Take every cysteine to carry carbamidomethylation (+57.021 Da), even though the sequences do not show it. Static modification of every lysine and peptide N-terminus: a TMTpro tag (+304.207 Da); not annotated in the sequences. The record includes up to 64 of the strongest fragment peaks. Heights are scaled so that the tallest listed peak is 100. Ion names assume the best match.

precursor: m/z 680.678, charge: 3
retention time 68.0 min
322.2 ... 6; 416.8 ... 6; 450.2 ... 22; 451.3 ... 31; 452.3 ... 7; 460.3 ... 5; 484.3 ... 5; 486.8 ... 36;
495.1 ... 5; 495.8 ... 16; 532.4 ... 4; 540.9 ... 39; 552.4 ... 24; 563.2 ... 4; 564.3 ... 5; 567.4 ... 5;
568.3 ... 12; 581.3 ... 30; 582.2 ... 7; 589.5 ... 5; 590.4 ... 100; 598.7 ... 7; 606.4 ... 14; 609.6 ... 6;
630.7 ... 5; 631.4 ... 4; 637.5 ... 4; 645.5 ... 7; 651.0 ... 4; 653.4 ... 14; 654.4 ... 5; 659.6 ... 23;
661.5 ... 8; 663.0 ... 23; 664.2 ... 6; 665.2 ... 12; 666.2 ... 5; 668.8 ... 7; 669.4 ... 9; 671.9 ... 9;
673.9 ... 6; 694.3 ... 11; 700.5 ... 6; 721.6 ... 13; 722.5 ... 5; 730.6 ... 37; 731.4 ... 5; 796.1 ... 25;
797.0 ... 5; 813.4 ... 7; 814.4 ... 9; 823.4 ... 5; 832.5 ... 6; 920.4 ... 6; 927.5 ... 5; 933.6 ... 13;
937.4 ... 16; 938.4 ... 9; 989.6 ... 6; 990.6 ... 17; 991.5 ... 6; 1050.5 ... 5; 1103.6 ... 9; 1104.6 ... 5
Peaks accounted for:
322.2 → y2
450.2 → y3
581.3 → y4
694.3 → y5
823.4 → y6
937.4 → y7
1050.5 → y8
668.8 → y11^2
532.4 → b2
589.5 → b3
832.5 → b5
990.6 → b7
495.8 → b7^2
1103.6 → b8
673.9 → b10^2
730.6 → b11^2
796.1 → b12^2
933.6 → b14^2
563.2 → y4-18
920.4 → y7-17
814.4 → b5-18
486.8 → b7-18^2
721.6 → b11-18^2
552.4 → b8^2 or y9-18^2
582.2 → y4+i
938.4 → y7+i
991.5 → b7+i
1104.6 → b8+i
Putative peptide: NIGDQSAINELMQM[+15.9949]R, probability 0.98
Chemical formula: C77[13C]7H143N23[15N]2O29S2
Calculated monoisotopic mass: 2039.0101 Da
Share of listed intensity explained: 46%
Bond coverage: 12 of 14
Source protein: Signal recognition particle subunit SRP68 (SRP68, Q9UHB9)
Position in protein: 250-264
Organism: Homo sapiens
Measured neutral mass: 2039.012 Da
Cleavage: one end was not made by the enzyme

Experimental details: The biological source of the sample is Homo sapiens. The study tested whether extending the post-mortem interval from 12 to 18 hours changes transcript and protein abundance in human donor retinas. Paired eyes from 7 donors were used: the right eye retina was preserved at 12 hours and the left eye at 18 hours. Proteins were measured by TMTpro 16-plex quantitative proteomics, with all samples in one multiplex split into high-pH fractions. Sample conditions: material: retina (macular punch inferior to fovea); mixed in multiplex: post-mortem interval 12 h and 18 h, 7 donors; fraction: high pH fraction 23% acetonitrile. Digestion protease: trypsin. The spectra come from Orbitrap Eclipse, and fragmentation was by CID. Low-resolution MS/MS; allow 0.5 m/z on fragment masses.